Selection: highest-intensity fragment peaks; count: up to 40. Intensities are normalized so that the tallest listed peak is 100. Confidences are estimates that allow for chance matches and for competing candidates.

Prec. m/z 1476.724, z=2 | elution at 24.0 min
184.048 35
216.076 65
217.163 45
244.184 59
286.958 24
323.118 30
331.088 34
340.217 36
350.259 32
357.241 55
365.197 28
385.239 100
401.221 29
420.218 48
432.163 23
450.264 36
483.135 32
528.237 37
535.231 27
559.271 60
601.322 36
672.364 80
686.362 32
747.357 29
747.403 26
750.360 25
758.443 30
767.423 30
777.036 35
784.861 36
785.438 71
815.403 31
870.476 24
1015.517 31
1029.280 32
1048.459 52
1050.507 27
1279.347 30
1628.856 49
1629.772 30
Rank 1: ATLVC[Propionamide]LINDFYPSPVTVDWVIDGSTR (confidence 0.40)
Interpreted peaks: a4 at 357.241, b4 at 385.239, internal-C[Propionamide]LI at 401.221, y4 at 420.218, y5 at 535.231, b5 at 559.271, b6 at 672.364, y7 at 747.403, b7-H2O at 767.423, b7 at 785.438, y9 at 1048.459, y15 at 1628.856

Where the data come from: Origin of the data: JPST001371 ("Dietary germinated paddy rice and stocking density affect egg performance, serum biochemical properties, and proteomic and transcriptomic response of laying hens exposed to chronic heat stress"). Taxon: Gallus gallus. Sample details: strain: Hy-line Brown; material: serum; heat stress: chronic cyclic 27-35 °C; method: nanoLC-MS/MS Q-TOF positive mode. Proteins were digested with trypsin.